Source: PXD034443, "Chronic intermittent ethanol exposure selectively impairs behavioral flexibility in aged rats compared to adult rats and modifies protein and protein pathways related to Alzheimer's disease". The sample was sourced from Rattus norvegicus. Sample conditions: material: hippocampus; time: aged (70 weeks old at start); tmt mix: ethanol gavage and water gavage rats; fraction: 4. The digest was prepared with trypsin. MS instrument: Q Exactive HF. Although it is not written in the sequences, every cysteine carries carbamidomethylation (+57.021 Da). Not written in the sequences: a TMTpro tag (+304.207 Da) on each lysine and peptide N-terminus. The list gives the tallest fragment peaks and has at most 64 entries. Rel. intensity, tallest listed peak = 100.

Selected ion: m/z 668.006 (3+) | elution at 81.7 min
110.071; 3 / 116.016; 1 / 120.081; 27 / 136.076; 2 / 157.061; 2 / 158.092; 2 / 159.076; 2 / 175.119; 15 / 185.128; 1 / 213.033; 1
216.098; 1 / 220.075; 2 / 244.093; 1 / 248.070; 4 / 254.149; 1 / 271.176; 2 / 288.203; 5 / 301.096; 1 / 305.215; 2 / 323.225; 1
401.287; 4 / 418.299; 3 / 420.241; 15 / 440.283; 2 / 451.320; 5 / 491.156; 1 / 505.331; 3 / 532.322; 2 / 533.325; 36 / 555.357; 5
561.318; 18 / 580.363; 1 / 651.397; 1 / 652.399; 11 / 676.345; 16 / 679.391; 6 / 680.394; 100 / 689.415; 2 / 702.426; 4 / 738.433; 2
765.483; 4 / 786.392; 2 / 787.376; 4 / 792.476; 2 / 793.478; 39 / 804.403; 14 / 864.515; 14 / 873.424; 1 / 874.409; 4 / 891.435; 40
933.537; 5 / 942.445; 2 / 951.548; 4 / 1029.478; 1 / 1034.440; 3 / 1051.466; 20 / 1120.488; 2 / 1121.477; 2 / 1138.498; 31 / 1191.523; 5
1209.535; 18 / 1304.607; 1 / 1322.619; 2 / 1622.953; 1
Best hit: DLFLASCSQDCLIR, 0.99
Elemental formula: C79[13C]7H141N21[15N]2O27S2; Calculated monoisotopic mass: 2000.9984 Da; Explained intensity: 90%; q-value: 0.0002; Protein: Elongator complex protein 2 (Elp2, Q496Z0); Location: 221-234; Organism: Rattus norvegicus; Observed mass: 2000.996 Da
Ions assigned:
110.071; 3 = unassigned / 116.016; 1 = unassigned / 120.081; 27 = immonium F / 136.076; 2 = unassigned / 157.061; 2 = unassigned / 158.092; 2 = y1-NH3 / 159.076; 2 = AS internal / 175.119; 15 = y1 / 185.128; 1 = LA internal / 213.033; 1 = unassigned
216.098; 1 = SQ internal / 220.075; 2 = SC-CO internal / 244.093; 1 = QD internal / 248.070; 4 = SC internal / 254.149; 1 = unassigned / 271.176; 2 = y2-NH3 / 288.203; 5 = y2 / 301.096; 1 = unassigned / 305.215; 2 = cleaved tag / 323.225; 1 = unassigned
401.287; 4 = y3 / 418.299; 3 = unassigned / 420.241; 15 = b1 / 440.283; 2 = unassigned / 451.320; 5 = unassigned / 491.156; 1 = CSQD internal / 505.331; 3 = a2 / 532.322; 2 = unassigned / 533.325; 36 = b2 / 555.357; 5 = unassigned
561.318; 18 = y4 / 580.363; 1 = unassigned / 651.397; 1 = unassigned / 652.399; 11 = a3 / 676.345; 16 = y5 / 679.391; 6 = unassigned / 680.394; 100 = b3 / 689.415; 2 = unassigned / 702.426; 4 = unassigned / 738.433; 2 = unassigned
765.483; 4 = a4 / 786.392; 2 = y6-H2O / 787.376; 4 = y6-NH3 / 792.476; 2 = unassigned / 793.478; 39 = b4 / 804.403; 14 = y6 / 864.515; 14 = b5 / 873.424; 1 = y7-H2O / 874.409; 4 = y7-NH3 / 891.435; 40 = y7
933.537; 5 = b6-H2O / 942.445; 2 = unassigned / 951.548; 4 = b6 / 1029.478; 1 = unassigned / 1034.440; 3 = y8-NH3 / 1051.466; 20 = y8 / 1120.488; 2 = y9-H2O / 1121.477; 2 = y9-NH3 / 1138.498; 31 = y9 / 1191.523; 5 = y10-H2O
1209.535; 18 = y10 / 1304.607; 1 = y11-H2O / 1322.619; 2 = y11 / 1622.953; 1 = unassigned